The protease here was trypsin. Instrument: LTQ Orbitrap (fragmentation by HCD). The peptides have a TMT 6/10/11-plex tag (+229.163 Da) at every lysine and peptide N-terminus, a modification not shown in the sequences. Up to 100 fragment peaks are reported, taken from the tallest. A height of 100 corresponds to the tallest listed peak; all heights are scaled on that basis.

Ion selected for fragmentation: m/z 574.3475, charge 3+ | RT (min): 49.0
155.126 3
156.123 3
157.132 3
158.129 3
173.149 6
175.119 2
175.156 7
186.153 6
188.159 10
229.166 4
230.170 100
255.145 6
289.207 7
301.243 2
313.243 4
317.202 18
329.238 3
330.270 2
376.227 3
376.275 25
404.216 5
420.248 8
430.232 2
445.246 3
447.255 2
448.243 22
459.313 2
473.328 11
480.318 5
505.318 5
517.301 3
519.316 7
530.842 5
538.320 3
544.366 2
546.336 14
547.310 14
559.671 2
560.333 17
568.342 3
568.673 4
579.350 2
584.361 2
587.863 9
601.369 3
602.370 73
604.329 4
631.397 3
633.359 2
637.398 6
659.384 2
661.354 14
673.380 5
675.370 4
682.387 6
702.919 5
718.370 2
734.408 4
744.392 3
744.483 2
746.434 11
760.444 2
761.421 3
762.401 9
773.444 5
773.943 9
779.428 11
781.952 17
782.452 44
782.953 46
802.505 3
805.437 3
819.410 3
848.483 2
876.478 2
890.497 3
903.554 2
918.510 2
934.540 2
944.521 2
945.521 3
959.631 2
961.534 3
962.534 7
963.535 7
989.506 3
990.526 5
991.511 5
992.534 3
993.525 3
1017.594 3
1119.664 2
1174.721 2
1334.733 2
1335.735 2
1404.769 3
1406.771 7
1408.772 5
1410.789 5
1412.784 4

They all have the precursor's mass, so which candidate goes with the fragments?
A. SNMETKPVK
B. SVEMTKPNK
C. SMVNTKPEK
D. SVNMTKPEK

SMVNTKPEK (C). In terms of matched b and y ions, the counts are 4 for A, 4 for B, 18 for C and 13 for D.

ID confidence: 0.99
Assigned peaks:
230.170,intact tag
289.207,a1
317.202,b1
376.275,y1
420.248,a2
430.232,b2-18
448.243,b2
480.318,y4^2+
505.318,y2
519.316,a3
530.842,y5^2+
547.310,b3
560.333,b6^2+
568.342,precursor-18^3+
568.673,precursor-17^3+
579.350,y6-17^2+
584.361,y3-18
587.863,y6^2+
602.370,y3
633.359,a4
637.398,y7^2+
661.354,b4
673.380,b8^2+
702.919,y8^2+
734.408,a5
744.392,b5-18
762.401,b5
959.631,y4
1119.664,b6
1174.721,y6